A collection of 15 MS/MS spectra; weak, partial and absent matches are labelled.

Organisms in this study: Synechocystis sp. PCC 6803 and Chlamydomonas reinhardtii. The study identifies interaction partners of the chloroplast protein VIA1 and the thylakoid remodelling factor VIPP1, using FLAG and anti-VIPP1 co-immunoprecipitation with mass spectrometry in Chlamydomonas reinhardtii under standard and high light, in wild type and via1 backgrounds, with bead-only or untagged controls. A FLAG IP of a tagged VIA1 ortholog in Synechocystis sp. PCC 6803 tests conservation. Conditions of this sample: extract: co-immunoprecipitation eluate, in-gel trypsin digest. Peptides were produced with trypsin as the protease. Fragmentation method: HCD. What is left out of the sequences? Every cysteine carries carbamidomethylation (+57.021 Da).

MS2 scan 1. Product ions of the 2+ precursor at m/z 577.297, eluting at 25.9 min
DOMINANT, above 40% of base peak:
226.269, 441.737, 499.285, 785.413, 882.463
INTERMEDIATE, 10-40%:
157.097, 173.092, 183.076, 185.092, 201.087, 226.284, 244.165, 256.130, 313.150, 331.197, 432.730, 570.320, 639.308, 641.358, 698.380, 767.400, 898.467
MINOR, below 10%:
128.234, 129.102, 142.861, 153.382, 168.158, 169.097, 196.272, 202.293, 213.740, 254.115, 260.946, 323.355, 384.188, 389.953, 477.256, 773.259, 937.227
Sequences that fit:
1. EAAPSGAAPASPK: very strong, 99%
Assignments: 129.102 y1-H2O | 157.097 internal PS-CO | 169.097 internal AP | 173.092 a2 | 183.076 b2-H2O | 185.092 internal PS | 201.087 b2 | 244.165 y2 | 254.115 b3-H2O | 256.130 internal APS | 313.150 internal APSG | 331.197 y3 | 384.188 internal PSGAA | 432.730 y10-H2O 2+ | 441.737 y10 2+ | 477.256 y11 2+ | 499.285 y5 | 570.320 y6 | 641.358 y7 | 698.380 y8 | 767.400 y9-H2O | 785.413 y9 | 882.463 y10

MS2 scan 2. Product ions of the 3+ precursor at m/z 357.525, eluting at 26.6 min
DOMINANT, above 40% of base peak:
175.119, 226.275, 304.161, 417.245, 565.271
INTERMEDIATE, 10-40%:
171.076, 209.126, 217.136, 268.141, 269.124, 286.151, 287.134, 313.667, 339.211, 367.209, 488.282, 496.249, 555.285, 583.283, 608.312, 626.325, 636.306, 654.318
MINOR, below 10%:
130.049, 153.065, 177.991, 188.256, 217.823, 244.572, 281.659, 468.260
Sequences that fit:
1. [Glu->pyro-Glu]-ERVESAIER: very weak, 25%
2. another sequence or form: moderate, 75%
Assignments: 175.119 y1 | 209.126 y3 2+ | 268.141 b2 | 286.151 y2-H2O | 287.134 y2-NH3 | 304.161 y2 | 339.211 a3 | 367.209 b3 | 417.245 y3 | 468.260 a4 | 488.282 y4 | 496.249 b4 | 555.285 a5 | 565.271 b5-H2O | 583.283 b5 | 626.325 a6 | 636.306 b6-H2O | 654.318 b6

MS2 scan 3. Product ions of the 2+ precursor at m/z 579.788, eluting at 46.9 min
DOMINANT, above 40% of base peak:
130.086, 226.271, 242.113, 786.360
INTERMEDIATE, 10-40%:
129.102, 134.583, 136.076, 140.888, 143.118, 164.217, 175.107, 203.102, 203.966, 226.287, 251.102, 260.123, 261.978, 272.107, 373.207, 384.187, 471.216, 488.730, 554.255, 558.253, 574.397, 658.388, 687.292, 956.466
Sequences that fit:
1. TTGLVESSHLD: very strong, 99%
Assignments: 175.107 a2 | 203.102 b2 | 242.113 b3-H2O | 260.123 b3 | 373.207 b4 | 384.187 y3 | 471.216 y4 | 558.253 y5 | 687.292 y6 | 786.360 y7 | 956.466 y9

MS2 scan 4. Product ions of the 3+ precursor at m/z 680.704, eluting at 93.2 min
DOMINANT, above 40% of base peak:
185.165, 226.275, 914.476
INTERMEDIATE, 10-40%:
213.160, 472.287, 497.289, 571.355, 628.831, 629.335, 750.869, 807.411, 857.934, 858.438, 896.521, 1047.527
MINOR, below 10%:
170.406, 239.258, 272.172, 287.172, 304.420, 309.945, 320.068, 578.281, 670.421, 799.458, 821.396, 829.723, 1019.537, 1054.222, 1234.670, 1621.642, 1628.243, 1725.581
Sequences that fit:
1. VLLTLEDGPSPPEVVTVPR + a sodium ion in place of a proton (+21.982 Da) (site open): strong, 90%
Assignments: 185.165 a2 | 213.160 b2 | 272.172 y2 | 472.287 y4 | 497.289 y9 2+ | 571.355 y5 | 670.421 y6 | 750.869 y14 2+ | 799.458 y7 | 807.411 y15 2+ | 857.934 y16 2+ | 858.438 y16 2+ iso1 | 896.521 y8 | 914.476 y17 2+ | 1019.537 a10 | 1047.527 b10 | 1234.670 y12

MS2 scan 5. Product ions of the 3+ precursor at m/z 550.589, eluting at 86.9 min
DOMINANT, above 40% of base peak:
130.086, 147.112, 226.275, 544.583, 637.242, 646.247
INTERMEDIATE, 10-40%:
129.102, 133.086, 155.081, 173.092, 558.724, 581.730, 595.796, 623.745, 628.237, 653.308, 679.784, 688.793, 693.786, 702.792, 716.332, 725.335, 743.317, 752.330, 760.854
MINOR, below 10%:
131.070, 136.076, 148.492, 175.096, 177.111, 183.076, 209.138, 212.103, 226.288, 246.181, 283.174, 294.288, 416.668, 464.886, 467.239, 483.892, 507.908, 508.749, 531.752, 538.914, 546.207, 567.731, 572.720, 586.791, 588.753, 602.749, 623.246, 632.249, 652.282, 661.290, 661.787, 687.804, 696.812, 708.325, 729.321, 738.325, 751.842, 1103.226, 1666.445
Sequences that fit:
1. EAGSDWAPNPVELVK with a potassium ion in place of a proton (+37.956 Da); the site is not settled: strong, 90%
Assignments: 129.102 y1-H2O | 130.086 y1-NH3 | 147.112 y1 | 173.092 a2 | 183.076 b2-H2O | 246.181 y2 | 464.886 y12 3+ | 467.239 y8 2+ | 483.892 y13 3+ | 544.583 p-H2O 3+ | 586.791 y10-H2O 2+ | 595.796 y10 2+ | 628.237 b6-H2O | 646.247 b6 | 653.308 y11 2+ | 716.332 y13-H2O 2+ | 725.335 y13 2+ | 751.842 y14-H2O 2+ | 760.854 y14 2+

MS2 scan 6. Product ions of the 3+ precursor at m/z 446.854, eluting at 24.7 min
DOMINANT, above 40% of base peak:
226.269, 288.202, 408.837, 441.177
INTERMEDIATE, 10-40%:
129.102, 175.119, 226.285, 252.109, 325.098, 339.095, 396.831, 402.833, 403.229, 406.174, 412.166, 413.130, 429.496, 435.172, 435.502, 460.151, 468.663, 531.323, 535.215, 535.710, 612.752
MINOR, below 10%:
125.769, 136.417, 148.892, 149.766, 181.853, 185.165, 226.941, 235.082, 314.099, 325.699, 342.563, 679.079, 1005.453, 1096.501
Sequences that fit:
1. NHEEEMKDLR with a potassium ion in place of a proton (+37.956 Da) (unlocalised): strong, 90%
Assignments: 175.119 y1 | 235.082 b2-NH3 | 252.109 b2 | 288.202 y2 | 339.095 b5 2+ | 403.229 y3 | 408.837 y9 3+ | 441.177 p-NH3 3+ | 460.151 b7-NH3 2+ | 468.663 b7 2+ | 531.323 y4 | 535.215 y8-H2O 2+ | 535.710 y8-NH3 2+ | 612.752 y9 2+

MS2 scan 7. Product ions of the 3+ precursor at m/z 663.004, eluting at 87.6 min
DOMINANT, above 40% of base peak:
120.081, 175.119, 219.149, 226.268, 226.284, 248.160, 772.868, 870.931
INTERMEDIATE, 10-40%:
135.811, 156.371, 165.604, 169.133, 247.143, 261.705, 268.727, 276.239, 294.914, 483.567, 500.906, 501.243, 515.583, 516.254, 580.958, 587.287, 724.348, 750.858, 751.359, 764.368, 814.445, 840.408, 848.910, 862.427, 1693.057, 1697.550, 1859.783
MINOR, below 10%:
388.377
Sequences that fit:
1. FVPVPPEQLQPTNVLDR with a calcium ion in place of two protons (+37.947 Da) (unlocalised): weak, 40%
2. another sequence or form: weak, 60%
Assignments: 120.081 immonium F | 175.119 y1 | 219.149 a2 | 247.143 b2 | 580.958 y15 3+ | 724.348 y12 2+ | 764.368 y13-NH3 2+ | 772.868 y13 2+ | 814.445 y7 | 862.427 y15-NH3 2+ | 870.931 y15 2+

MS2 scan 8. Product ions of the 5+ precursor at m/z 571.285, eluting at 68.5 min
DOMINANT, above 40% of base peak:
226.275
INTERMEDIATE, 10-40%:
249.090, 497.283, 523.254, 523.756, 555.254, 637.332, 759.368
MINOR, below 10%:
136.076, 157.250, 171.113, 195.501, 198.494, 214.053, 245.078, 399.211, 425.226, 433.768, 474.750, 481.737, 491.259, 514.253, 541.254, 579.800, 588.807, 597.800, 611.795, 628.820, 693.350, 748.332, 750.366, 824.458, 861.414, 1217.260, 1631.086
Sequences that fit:
1. TM[Oxidation]LMKPDIM[Dioxidation]LLDEPTNHLDVHNVK: very weak, 20%
2. TM[Oxidation]LM[Dioxidation]KPDIMLLDEPTNHLDVHNVK: very weak, 15%
3. another sequence or form: moderate, 65%
Assignments, taking the likeliest candidate: 249.090 b2 | 425.226 y11 3+ | 497.283 y4 | 555.254 b9 2+ | 579.800 y10-H2O 2+ | 588.807 y10 2+ | 611.795 b10 2+ | 628.820 y11-NH3 2+ | 637.332 y11 2+ | 750.366 y13-H2O 2+ | 759.368 y13 2+ | 824.458 y7

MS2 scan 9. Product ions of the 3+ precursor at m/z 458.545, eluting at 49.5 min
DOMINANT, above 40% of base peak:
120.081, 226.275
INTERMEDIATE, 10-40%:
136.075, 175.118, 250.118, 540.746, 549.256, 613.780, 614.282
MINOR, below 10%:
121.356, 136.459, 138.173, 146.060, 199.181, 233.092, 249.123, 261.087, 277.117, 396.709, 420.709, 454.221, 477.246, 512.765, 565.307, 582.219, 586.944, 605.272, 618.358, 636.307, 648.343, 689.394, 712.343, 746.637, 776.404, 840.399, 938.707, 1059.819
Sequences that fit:
1. FEW[Trp->Kynurenin]DRPNYSR: strong, 90%
Assignments: 120.081 immonium F | 136.075 immonium Y | 175.118 y1 | 249.123 a2 | 277.117 b2 | 396.709 y6 2+ | 454.221 y7 2+ | 540.746 y8-NH3 2+ | 549.256 y8 2+ | 582.219 b4 | 605.272 y9-NH3 2+ | 613.780 y9 2+ | 614.282 y9 2+ iso1 | 636.307 y5

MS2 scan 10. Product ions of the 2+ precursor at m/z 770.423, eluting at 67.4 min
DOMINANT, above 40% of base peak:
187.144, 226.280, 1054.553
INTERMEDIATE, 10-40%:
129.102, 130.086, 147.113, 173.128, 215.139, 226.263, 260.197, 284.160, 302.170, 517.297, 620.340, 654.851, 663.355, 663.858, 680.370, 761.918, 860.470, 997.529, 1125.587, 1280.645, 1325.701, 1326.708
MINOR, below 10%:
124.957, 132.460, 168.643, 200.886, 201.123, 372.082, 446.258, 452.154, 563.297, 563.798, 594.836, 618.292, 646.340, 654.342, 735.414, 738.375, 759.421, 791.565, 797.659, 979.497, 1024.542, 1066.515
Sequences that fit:
1. TLSLAGHTIEAGEIK: very strong, 99%
Assignments: 129.102 y1-H2O | 130.086 y1-NH3 | 147.113 y1 | 173.128 internal LS-CO | 187.144 a2 | 201.123 internal LS | 215.139 b2 | 260.197 y2 | 284.160 b3-H2O | 302.170 b3 | 446.258 y4 | 517.297 y5 | 563.297 y11 2+ | 563.798 y11 2+ iso1 | 646.340 y6 | 663.355 y13 2+ | 663.858 y13 2+ iso1 | 680.370 b7 | 759.421 y7 | 860.470 y8 | 997.529 y9 | 1054.553 y10 | 1125.587 y11 | 1280.645 b13 | 1325.701 y13 | 1326.708 y13 iso1

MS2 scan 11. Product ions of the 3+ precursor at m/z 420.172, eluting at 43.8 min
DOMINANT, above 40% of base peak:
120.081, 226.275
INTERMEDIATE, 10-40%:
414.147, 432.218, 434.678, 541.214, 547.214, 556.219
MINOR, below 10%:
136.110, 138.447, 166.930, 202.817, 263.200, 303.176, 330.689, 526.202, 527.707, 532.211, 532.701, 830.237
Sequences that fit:
1. FGGEPSVDEAGR with a calcium ion in place of two protons (+37.947 Da); the site is not settled: weak, 40%
2. another sequence or form: weak, 60%
Assignments: 120.081 immonium F | 303.176 y3 | 432.218 y4 | 434.678 y8 2+ | 527.707 y10 2+ | 547.214 y11-H2O 2+ | 556.219 y11 2+

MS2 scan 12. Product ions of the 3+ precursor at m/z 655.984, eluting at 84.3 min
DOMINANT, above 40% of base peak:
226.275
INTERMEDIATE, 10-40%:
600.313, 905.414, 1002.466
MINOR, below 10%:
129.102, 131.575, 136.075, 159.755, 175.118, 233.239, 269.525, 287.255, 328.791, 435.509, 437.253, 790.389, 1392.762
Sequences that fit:
1. FKELAPYDPDW[Trp->Kynurenin]YYVR: weak, 40%
2. another sequence or form: weak, 60%
Assignments: 136.075 immonium Y | 175.118 y1 | 437.253 y3 | 600.313 y4 | 790.389 y5 | 905.414 y6 | 1002.466 y7

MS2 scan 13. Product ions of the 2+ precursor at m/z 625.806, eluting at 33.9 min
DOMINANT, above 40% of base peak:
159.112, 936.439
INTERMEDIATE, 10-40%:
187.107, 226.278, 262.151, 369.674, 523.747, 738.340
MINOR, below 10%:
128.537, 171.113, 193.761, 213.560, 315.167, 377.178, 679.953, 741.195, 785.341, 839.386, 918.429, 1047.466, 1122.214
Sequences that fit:
1. SVQPTPTYDSR: very strong, 99%
Assignments: 159.112 a2 | 187.107 b2 | 262.151 y2 | 315.167 b3 | 369.674 y6 2+ | 377.178 y3 | 523.747 y9-H2O 2+ | 738.340 y6 | 839.386 y7 | 918.429 y8-H2O | 936.439 y8 | 1047.466 y9-NH3

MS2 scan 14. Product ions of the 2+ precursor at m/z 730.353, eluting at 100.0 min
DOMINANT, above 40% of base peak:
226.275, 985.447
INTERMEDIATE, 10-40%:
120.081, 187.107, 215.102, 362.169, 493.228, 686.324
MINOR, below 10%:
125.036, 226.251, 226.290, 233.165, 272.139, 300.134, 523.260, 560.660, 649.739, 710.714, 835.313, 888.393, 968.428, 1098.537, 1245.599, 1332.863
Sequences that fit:
1. DVFLPW[Oxidation]YNAYR: moderate, 75%
2. another sequence or form: very weak, 25%
Assignments: 120.081 immonium F | 187.107 a2 | 215.102 b2 | 272.139 internal PW[Oxidation]-CO | 300.134 internal PW[Oxidation] | 362.169 b3 | 493.228 y7 2+ | 523.260 y4 | 686.324 y5 | 888.393 y6 | 968.428 y7-NH3 | 985.447 y7 | 1098.537 y8 | 1245.599 y9

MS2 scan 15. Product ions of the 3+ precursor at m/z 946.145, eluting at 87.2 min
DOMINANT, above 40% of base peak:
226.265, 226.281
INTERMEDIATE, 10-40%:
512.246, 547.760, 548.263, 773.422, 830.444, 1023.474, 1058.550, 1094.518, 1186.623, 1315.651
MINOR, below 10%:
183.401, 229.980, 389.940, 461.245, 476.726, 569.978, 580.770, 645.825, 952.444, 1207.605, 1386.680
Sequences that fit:
1. SPRPADAADAAALTAAAEQLN[Deamidated]GGLAAGSAAR: strong, 85%
2. another sequence or form: very weak, 15%
Assignments: 461.245 y5 | 476.726 b10 2+ | 512.246 b11 2+ | 547.760 b12 2+ | 548.263 b12 2+ iso1 | 645.825 b14-H2O 2+ | 773.422 y9 | 830.444 y10 | 952.444 b10 | 1023.474 b11 | 1058.550 y12 | 1094.518 b12 | 1186.623 y13 | 1207.605 b13 | 1315.651 y14 | 1386.680 y15